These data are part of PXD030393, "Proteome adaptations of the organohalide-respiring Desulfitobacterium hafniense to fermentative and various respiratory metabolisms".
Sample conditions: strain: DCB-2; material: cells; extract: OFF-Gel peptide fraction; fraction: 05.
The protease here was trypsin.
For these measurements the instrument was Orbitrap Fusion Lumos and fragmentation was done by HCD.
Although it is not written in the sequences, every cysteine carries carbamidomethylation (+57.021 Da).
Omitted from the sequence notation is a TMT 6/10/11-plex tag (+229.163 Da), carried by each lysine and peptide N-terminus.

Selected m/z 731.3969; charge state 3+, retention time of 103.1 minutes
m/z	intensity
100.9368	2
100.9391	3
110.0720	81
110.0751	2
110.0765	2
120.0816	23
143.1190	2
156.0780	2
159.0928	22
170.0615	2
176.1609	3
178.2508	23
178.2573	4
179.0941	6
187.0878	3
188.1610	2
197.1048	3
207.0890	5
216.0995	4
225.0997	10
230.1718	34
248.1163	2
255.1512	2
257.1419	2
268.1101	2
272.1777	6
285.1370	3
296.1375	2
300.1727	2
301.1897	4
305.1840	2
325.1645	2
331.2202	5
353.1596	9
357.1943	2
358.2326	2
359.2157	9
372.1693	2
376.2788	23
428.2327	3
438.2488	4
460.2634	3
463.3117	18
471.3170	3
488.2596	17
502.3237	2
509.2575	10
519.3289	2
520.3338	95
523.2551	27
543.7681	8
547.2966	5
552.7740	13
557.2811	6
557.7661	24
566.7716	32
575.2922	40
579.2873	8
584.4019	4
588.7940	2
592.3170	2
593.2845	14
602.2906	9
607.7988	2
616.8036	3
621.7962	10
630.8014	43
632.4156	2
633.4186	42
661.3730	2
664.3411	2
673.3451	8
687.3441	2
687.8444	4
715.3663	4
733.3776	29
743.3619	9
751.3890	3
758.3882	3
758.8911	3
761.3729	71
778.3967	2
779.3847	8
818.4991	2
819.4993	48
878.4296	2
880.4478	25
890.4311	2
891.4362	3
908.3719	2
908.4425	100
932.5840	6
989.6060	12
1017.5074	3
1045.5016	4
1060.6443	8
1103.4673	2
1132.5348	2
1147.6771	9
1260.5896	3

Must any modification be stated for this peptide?
No, none.

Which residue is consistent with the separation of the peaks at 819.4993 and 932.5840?
For a gap of 113.0847, the match is leucine or isoleucine (L/I), with residue mass 113.0841.

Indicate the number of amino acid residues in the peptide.
The peptide is 15 residues long.

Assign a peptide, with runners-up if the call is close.
#1 EESWFHSAGIWIGSK - 0.99

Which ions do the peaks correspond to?
908.4425 [b5+]; 520.3338 [y3+]; 110.0720 [imm. H]; 761.3729 [b4+]; 819.4993 [y5+]; 630.8014 [b9++]; 633.4186 [y4+]; 575.2922 [b3+]; 230.1718 [tag ion]; 566.7716 [b7++]; 733.3776 [a4+]; 523.2551 [b6++]; 880.4478 [a5+]; 557.7661 [b7-H2O++]; 120.0816 [imm. F]; 376.2788 [y1+]; 159.0928 [imm. W]; 463.3117 [y2+]; 488.2596 [b2+]; 593.2845 [b8-H2O++]; 989.6060 [y7+]; 621.7962 [b9-H2O++]; 225.0997 [internal HS]; 1147.6771 [y9+]; 743.3619 [b4-H2O+]; 353.1596 [internal HSAG]; 359.2157 [b1+]; 602.2906 [b8++]; 1060.6443 [y8+]; 272.1777 [internal IW-CO]; 557.2811 [b3-H2O+]; 932.5840 [y6+]; 207.0890 [internal HS-H2O]; 547.2966 [a3+]; 331.2202 [a1+]; 216.0995 [internal SAG]; 1045.5016 [b6+]; 460.2634 [a2+]; 285.1370 [internal FH]; 1260.5896 [b9+]; 197.1048 [internal HS-CO]; 1017.5074 [a6+]; 428.2327 [internal AGIW]; 891.4362 [b5-H2O+ isotope]; 296.1375 [internal HSA]; 890.4311 [b5-H2O+]; 687.3441 [b10++]; 1132.5348 [b7+]; 502.3237 [y3-H2O+]; 257.1419 [internal FH-CO]; 372.1693 [internal FHS]; 357.1943 [internal GIW]; 300.1727 [internal IW]

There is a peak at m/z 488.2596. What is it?
m/z 488.2596 corresponds to b2+, i.e. the first 2 residues (EE), charge 1+.